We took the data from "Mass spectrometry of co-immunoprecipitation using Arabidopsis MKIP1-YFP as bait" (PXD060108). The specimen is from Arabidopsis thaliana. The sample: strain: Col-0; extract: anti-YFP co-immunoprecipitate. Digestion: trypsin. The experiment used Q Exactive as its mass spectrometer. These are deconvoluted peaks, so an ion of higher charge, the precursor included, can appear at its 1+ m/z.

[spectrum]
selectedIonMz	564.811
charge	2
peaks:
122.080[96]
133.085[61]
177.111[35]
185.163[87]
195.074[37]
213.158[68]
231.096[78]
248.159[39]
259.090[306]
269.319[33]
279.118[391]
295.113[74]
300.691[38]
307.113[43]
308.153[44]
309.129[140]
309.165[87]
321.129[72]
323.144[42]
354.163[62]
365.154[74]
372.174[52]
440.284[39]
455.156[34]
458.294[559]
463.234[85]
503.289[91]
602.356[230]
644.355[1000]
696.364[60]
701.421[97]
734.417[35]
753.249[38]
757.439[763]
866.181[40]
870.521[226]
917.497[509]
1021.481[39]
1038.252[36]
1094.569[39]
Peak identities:
248.159	y2
458.294	y4
644.355	y6
757.439	y7
870.521	y8
259.090	b2
372.174	b3
440.284	y4-H2O
354.163	b3-H2O
231.096	a2
Best hit: EEILGEPLTK
Reliability: high
Modifications: none
Monoisotopic mass: 1127.6074 Da
Explained intensity: 53%
Backbone bonds with an ion: 5 of 9
Measured neutral mass: 1127.607 Da
Residues whose order the peaks leave open: G5-E6, P7-L8, T9-K10